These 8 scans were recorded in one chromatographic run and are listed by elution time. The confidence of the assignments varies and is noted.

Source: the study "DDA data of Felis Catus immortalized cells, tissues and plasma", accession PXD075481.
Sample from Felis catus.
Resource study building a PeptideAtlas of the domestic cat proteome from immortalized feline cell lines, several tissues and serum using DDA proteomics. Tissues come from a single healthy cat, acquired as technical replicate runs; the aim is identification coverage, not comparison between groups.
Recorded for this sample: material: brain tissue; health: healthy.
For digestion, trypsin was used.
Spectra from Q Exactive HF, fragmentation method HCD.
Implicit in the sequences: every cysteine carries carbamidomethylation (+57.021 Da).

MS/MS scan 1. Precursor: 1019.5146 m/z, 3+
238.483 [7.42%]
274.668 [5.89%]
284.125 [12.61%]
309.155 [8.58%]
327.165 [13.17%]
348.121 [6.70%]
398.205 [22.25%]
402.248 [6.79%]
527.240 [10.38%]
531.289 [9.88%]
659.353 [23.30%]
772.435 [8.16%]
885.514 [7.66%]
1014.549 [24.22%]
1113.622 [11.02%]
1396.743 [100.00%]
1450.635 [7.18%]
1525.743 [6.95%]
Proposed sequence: VMSEMLTELVPTQAEPADVELLQELNR selected as M+1 [0.85]
Cleavages seen: 8 of 26
Residues the ladder does not order: V1-E15, P16-D18, L25-R27
Peak annotations:
238.483 [7.42%] (?)
274.668 [5.89%] (?)
284.125 [12.61%] (int PAD)
309.155 [8.58%] (int PTQ-H2O)
327.165 [13.17%] (int PTQ)
348.121 [6.70%] (int MSE)
398.205 [22.25%] (int PTQA)
402.248 [6.79%] (y3+)
527.240 [10.38%] (?)
531.289 [9.88%] (y4+)
659.353 [23.30%] (y5+)
772.435 [8.16%] (y6+)
885.514 [7.66%] (y7+)
1014.549 [24.22%] (y8+)
1113.622 [11.02%] (y9+)
1396.743 [100.00%] (y12+)
1450.635 [7.18%] (?)
1525.743 [6.95%] (?)

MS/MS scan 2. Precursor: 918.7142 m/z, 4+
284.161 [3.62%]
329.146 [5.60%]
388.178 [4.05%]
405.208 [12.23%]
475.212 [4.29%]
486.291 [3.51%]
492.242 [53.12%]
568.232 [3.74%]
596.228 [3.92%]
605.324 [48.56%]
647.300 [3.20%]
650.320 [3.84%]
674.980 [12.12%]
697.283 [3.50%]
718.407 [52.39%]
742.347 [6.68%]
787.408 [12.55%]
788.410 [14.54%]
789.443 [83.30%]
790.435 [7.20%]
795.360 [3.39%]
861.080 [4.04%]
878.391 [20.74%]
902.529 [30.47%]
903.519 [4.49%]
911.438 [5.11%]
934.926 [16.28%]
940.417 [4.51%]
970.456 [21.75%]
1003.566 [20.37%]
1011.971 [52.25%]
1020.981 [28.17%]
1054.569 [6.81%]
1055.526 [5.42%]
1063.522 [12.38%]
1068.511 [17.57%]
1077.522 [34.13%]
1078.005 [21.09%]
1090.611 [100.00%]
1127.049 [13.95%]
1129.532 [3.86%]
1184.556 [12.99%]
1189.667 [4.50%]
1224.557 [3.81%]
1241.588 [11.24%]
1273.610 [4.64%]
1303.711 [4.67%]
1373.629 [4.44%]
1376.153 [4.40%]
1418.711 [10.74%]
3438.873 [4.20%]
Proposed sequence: VEDDHTNKYGTLHGGMIATLVDNVSTLALISTER selected as M+1 [0.99]
Cleavages seen: 19 of 33
Residues the ladder does not order: V1-H5, N7-L12, H13-M16, T32-R34
Peak annotations:
284.161 [3.62%] (?)
329.146 [5.60%] (int VDN)
388.178 [4.05%] (y3-NH3+)
405.208 [12.23%] (y3+)
475.212 [4.29%] (y4-NH3+)
486.291 [3.51%] (?)
492.242 [53.12%] (y4+)
568.232 [3.74%] (a5+)
596.228 [3.92%] (b5+)
605.324 [48.56%] (y5+)
647.300 [3.20%] (b18+++)
650.320 [3.84%] (?)
674.980 [12.12%] (?)
697.283 [3.50%] (b6+)
718.407 [52.39%] (y6+)
742.347 [6.68%] (?)
787.408 [12.55%] (?)
788.410 [14.54%] (?)
789.443 [83.30%] (y7+)
790.435 [7.20%] (?)
795.360 [3.39%] (?)
861.080 [4.04%] (b24+++)
878.391 [20.74%] (b16++)
902.529 [30.47%] (y8+)
903.519 [4.49%] (?)
911.438 [5.11%] (?)
934.926 [16.28%] (b17++)
940.417 [4.51%] (?)
970.456 [21.75%] (b18++)
1003.566 [20.37%] (y9+)
1011.971 [52.25%] (b19-H2O++)
1020.981 [28.17%] (b19++)
1054.569 [6.81%] (?)
1055.526 [5.42%] (?)
1063.522 [12.38%] (?)
1068.511 [17.57%] (b20-H2O++)
1077.522 [34.13%] (b20++)
1078.005 [21.09%] (?)
1090.611 [100.00%] (y10+)
1127.049 [13.95%] (b21++)
1129.532 [3.86%] (?)
1184.556 [12.99%] (b22++)
1189.667 [4.50%] (y11+)
1224.557 [3.81%] (?)
1241.588 [11.24%] (b23++)
1273.610 [4.64%] (?)
1303.711 [4.67%] (y12+)
1373.629 [4.44%] (b12+)
1376.153 [4.40%] (b26-H2O++)
1418.711 [10.74%] (?)
3438.873 [4.20%] (?)

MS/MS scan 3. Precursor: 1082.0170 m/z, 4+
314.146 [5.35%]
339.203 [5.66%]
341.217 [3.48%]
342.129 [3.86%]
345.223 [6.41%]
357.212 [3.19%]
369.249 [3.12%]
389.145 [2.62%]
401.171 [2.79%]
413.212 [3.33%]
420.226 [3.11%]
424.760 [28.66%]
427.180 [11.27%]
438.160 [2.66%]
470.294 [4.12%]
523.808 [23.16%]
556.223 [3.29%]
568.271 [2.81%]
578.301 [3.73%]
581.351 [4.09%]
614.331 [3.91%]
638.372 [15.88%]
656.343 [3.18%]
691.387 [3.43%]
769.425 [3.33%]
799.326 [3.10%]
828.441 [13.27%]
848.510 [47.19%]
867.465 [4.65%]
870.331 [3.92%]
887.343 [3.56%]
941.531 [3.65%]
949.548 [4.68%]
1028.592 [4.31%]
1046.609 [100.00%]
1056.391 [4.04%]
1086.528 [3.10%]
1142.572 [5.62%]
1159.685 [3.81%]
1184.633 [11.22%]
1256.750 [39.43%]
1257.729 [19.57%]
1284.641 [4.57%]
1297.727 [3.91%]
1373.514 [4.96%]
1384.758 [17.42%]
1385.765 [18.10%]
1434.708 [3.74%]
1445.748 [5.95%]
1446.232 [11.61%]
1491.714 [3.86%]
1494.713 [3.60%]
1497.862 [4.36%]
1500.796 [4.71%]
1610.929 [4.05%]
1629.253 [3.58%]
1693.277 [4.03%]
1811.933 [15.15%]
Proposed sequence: ALALTGNQGIEAAMDWLMEHEDDPDVDEPLPTPLGHVLGR selected as M+2 [0.70]; else ALALTGN[+0.9840]QGIEAAMDWLMEHEDDPDVDEPLPTPLGHVLGR selected as M+1 [0.15]
The extra dalton could be deamidation or an isotope peak.
Peak annotations, taking the likeliest candidate:
314.146 [5.35%] (?)
339.203 [5.66%] (?)
341.217 [3.48%] (?)
342.129 [3.86%] (int DEP)
345.223 [6.41%] (y3+)
357.212 [3.19%] (?)
369.249 [3.12%] (b4+)
389.145 [2.62%] (int AAMD)
401.171 [2.79%] (?)
413.212 [3.33%] (int NQGI)
420.226 [3.11%] (?)
424.760 [28.66%] (y8++)
427.180 [11.27%] (int DPDV)
438.160 [2.66%] (?)
470.294 [4.12%] (b5+)
523.808 [23.16%] (y10++)
556.223 [3.29%] (int PDVDE)
568.271 [2.81%] (?)
578.301 [3.73%] (?)
581.351 [4.09%] (y5+)
614.331 [3.91%] (?)
638.372 [15.88%] (y6+)
656.343 [3.18%] (?)
691.387 [3.43%] (?)
769.425 [3.33%] (b8+)
799.326 [3.10%] (?)
828.441 [13.27%] (?)
848.510 [47.19%] (y8+)
867.465 [4.65%] (?)
870.331 [3.92%] (?)
887.343 [3.56%] (?)
941.531 [3.65%] (?)
949.548 [4.68%] (y9+)
1028.592 [4.31%] (y10-H2O+)
1046.609 [100.00%] (y10+)
1056.391 [4.04%] (?)
1086.528 [3.10%] (?)
1142.572 [5.62%] (?)
1159.685 [3.81%] (y11+)
1184.633 [11.22%] (?)
1256.750 [39.43%] (y12+)
1257.729 [19.57%] (?)
1284.641 [4.57%] (?)
1297.727 [3.91%] (?)
1373.514 [4.96%] (?)
1384.758 [17.42%] (?)
1385.765 [18.10%] (y13+)
1434.708 [3.74%] (?)
1445.748 [5.95%] (?)
1446.232 [11.61%] (?)
1491.714 [3.86%] (y26++)
1494.713 [3.60%] (?)
1497.862 [4.36%] (?)
1500.796 [4.71%] (y14+)
1610.929 [4.05%] (?)
1629.253 [3.58%] (?)
1693.277 [4.03%] (?)
1811.933 [15.15%] (y17+)

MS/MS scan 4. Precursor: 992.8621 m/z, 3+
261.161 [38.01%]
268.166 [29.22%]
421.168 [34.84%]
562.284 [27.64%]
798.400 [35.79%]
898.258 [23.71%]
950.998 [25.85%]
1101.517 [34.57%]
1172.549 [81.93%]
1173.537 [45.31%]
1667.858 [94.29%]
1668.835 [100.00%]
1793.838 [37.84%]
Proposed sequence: LTAFELVYEQIPATLIADSTAAAAMAHR selected as M+2 [0.60]
Peak annotations:
261.161 [38.01%] (?)
268.166 [29.22%] (b3-H2O+)
421.168 [34.84%] (?)
562.284 [27.64%] (b5+)
798.400 [35.79%] (y8+)
898.258 [23.71%] (?)
950.998 [25.85%] (?)
1101.517 [34.57%] (y11+)
1172.549 [81.93%] (y12+)
1173.537 [45.31%] (?)
1667.858 [94.29%] (y17+)
1668.835 [100.00%] (?)
1793.838 [37.84%] (?)

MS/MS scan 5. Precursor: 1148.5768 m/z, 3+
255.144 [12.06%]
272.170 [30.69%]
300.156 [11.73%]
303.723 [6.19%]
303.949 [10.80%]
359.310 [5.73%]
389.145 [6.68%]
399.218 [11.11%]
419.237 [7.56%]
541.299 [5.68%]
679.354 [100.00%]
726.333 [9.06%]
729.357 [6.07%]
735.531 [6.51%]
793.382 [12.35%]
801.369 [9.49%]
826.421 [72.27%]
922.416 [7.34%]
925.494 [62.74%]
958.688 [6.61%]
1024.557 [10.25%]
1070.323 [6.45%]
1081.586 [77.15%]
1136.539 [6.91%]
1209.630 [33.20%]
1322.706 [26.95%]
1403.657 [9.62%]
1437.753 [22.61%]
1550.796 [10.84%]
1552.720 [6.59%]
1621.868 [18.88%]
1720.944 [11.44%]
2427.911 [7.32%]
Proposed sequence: YKCEVIEGLEDDTAVVALDLQGVVFPYFPR selected as M+1 [0.99]
Cleavages seen: 15 of 29
Residues the ladder does not order: Y1-I6, G8-D12, T13-V15, A17-L18, P26-Y27, P29-R30
Peak annotations:
255.144 [12.06%] (y2-NH3+)
272.170 [30.69%] (y2+)
300.156 [11.73%] (int IEG)
303.723 [6.19%] (?)
303.949 [10.80%] (?)
359.310 [5.73%] (?)
389.145 [6.68%] (int CEV)
399.218 [11.11%] (?)
419.237 [7.56%] (y3+)
541.299 [5.68%] (y9++)
679.354 [100.00%] (y5+)
726.333 [9.06%] (b12++)
729.357 [6.07%] (?)
735.531 [6.51%] (?)
793.382 [12.35%] (b6+)
801.369 [9.49%] (?)
826.421 [72.27%] (y6+)
922.416 [7.34%] (b7+)
925.494 [62.74%] (y7+)
958.688 [6.61%] (?)
1024.557 [10.25%] (y8+)
1070.323 [6.45%] (?)
1081.586 [77.15%] (y9+)
1136.539 [6.91%] (?)
1209.630 [33.20%] (y10+)
1322.706 [26.95%] (y11+)
1403.657 [9.62%] (?)
1437.753 [22.61%] (y12+)
1550.796 [10.84%] (?)
1552.720 [6.59%] (?)
1621.868 [18.88%] (y14+)
1720.944 [11.44%] (y15+)
2427.911 [7.32%] (?)

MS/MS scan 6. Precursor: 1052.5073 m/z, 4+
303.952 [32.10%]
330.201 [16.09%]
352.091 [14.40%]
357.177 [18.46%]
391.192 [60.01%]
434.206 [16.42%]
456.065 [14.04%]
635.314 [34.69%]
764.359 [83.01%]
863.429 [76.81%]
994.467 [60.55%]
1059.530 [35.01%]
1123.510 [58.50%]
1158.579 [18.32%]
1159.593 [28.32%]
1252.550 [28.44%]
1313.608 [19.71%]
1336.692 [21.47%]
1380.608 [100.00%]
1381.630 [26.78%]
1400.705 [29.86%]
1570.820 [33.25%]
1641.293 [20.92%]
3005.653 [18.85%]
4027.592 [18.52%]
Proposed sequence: ERLQEELSQAESTIDELKEQVDAALGAEEMVEMLTDR selected as M+1 [0.85]
Cleavages seen: 8 of 36
Residues the ladder does not order: E1-L25, G26-A27, M33-L34, T35-R37
Peak annotations:
303.952 [32.10%] (?)
330.201 [16.09%] (?)
352.091 [14.40%] (?)
357.177 [18.46%] (int EQV)
391.192 [60.01%] (y3+)
434.206 [16.42%] (?)
456.065 [14.04%] (?)
635.314 [34.69%] (y5+)
764.359 [83.01%] (y6+)
863.429 [76.81%] (y7+)
994.467 [60.55%] (y8+)
1059.530 [35.01%] (?)
1123.510 [58.50%] (y9+)
1158.579 [18.32%] (?)
1159.593 [28.32%] (?)
1252.550 [28.44%] (y10+)
1313.608 [19.71%] (?)
1336.692 [21.47%] (?)
1380.608 [100.00%] (y12+)
1381.630 [26.78%] (?)
1400.705 [29.86%] (?)
1570.820 [33.25%] (?)
1641.293 [20.92%] (?)
3005.653 [18.85%] (?)
4027.592 [18.52%] (?)

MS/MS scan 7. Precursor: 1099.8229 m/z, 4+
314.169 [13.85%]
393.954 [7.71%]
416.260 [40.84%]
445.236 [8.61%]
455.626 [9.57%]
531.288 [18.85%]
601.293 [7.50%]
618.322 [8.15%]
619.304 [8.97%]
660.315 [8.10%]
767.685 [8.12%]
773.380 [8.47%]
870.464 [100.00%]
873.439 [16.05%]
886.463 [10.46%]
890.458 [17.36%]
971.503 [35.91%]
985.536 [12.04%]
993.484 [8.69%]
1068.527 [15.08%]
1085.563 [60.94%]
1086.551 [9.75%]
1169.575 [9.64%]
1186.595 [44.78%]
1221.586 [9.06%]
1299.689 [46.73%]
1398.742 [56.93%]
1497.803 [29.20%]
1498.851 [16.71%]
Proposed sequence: LAELNSYVPVSAYTGPLVEDFLSGFQVVVLTNTPLEDQLR selected as M+2 [0.80]; else LAELNSYVPVSAYTGPLVEDFLSGFQ[+0.9840]VVVLTNTPLEDQLR selected as M+1 [0.10]
The extra dalton could be deamidation or an isotope peak.
Peak annotations, taking the likeliest candidate:
314.169 [13.85%] (b3+)
393.954 [7.71%] (?)
416.260 [40.84%] (y3+)
445.236 [8.61%] (?)
455.626 [9.57%] (?)
531.288 [18.85%] (y4+)
601.293 [7.50%] (?)
618.322 [8.15%] (?)
619.304 [8.97%] (int PVSAYT)
660.315 [8.10%] (?)
767.685 [8.12%] (?)
773.380 [8.47%] (b7-H2O+)
870.464 [100.00%] (y7+)
873.439 [16.05%] (b8-NH3+)
886.463 [10.46%] (?)
890.458 [17.36%] (b8+)
971.503 [35.91%] (y8+)
985.536 [12.04%] (?)
993.484 [8.69%] (?)
1068.527 [15.08%] (y9-NH3+)
1085.563 [60.94%] (y9+)
1086.551 [9.75%] (?)
1169.575 [9.64%] (y10-NH3+)
1186.595 [44.78%] (y10+)
1221.586 [9.06%] (?)
1299.689 [46.73%] (y11+)
1398.742 [56.93%] (y12+)
1497.803 [29.20%] (y13+)
1498.851 [16.71%] (?)

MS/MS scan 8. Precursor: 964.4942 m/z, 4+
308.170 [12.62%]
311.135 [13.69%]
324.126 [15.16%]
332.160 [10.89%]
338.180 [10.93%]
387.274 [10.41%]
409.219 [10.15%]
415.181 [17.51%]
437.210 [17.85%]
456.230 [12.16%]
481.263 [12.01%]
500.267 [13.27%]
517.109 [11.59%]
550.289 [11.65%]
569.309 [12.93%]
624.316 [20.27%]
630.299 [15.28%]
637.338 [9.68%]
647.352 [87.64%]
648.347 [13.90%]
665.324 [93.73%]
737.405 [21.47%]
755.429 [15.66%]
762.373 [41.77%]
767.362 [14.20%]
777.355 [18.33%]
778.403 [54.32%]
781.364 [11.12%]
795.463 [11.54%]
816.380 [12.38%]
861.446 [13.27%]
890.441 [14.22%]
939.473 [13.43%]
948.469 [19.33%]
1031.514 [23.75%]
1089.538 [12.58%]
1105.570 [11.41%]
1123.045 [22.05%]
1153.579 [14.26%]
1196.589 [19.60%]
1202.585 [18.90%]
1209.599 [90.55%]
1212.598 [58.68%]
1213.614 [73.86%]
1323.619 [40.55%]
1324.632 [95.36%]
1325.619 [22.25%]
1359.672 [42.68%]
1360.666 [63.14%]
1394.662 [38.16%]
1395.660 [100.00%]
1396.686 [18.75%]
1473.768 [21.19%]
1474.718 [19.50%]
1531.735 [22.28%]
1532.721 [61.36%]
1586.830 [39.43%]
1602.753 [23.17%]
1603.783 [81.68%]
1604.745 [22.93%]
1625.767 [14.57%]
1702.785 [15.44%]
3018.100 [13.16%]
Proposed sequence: IHGEIDIKVEQAEFSDLN[+0.9840]LVAHANGGFSVDMEVLR selected as M+1 [0.45]; else IHGEIDIKVEQAEFSDLNLVAHANGGFSVDMEVLR selected as M+2 [0.35]; else IHGEIDIKVEQAEFSDLNLVAHAN[+0.9840]GGFSVDMEVLR selected as M+1 [0.10]
The extra dalton could be deamidation or an isotope peak.
Peak annotations, taking the likeliest candidate:
308.170 [12.62%] (b3+)
311.135 [13.69%] (?)
324.126 [15.16%] (int HGE)
332.160 [10.89%] (?)
338.180 [10.93%] (?)
387.274 [10.41%] (y3+)
409.219 [10.15%] (a4+)
415.181 [17.51%] (int GEID)
437.210 [17.85%] (b4+)
456.230 [12.16%] (?)
481.263 [12.01%] (?)
500.267 [13.27%] (?)
517.109 [11.59%] (?)
550.289 [11.65%] (b5+)
569.309 [12.93%] (?)
624.316 [20.27%] (?)
630.299 [15.28%] (?)
637.338 [9.68%] (?)
647.352 [87.64%] (y5+)
648.347 [13.90%] (?)
665.324 [93.73%] (b6+)
737.405 [21.47%] (?)
755.429 [15.66%] (?)
762.373 [41.77%] (y6+)
767.362 [14.20%] (?)
777.355 [18.33%] (?)
778.403 [54.32%] (b7+)
781.364 [11.12%] (?)
795.463 [11.54%] (?)
816.380 [12.38%] (?)
861.446 [13.27%] (y7+)
890.441 [14.22%] (?)
939.473 [13.43%] (?)
948.469 [19.33%] (y8+)
1031.514 [23.75%] (b29+++)
1089.538 [12.58%] (?)
1105.570 [11.41%] (?)
1123.045 [22.05%] (y21++)
1153.579 [14.26%] (b21-NH3++)
1196.589 [19.60%] (y22++)
1202.585 [18.90%] (?)
1209.599 [90.55%] (y11+)
1212.598 [58.68%] (?)
1213.614 [73.86%] (?)
1323.619 [40.55%] (y12+)
1324.632 [95.36%] (y12+ isotope)
1325.619 [22.25%] (?)
1359.672 [42.68%] (?)
1360.666 [63.14%] (y25++)
1394.662 [38.16%] (y13+)
1395.660 [100.00%] (y13+ isotope)
1396.686 [18.75%] (?)
1473.768 [21.19%] (?)
1474.718 [19.50%] (y27++)
1531.735 [22.28%] (y14+)
1532.721 [61.36%] (?)
1586.830 [39.43%] (?)
1602.753 [23.17%] (y15+)
1603.783 [81.68%] (?)
1604.745 [22.93%] (?)
1625.767 [14.57%] (?)
1702.785 [15.44%] (?)
3018.100 [13.16%] (?)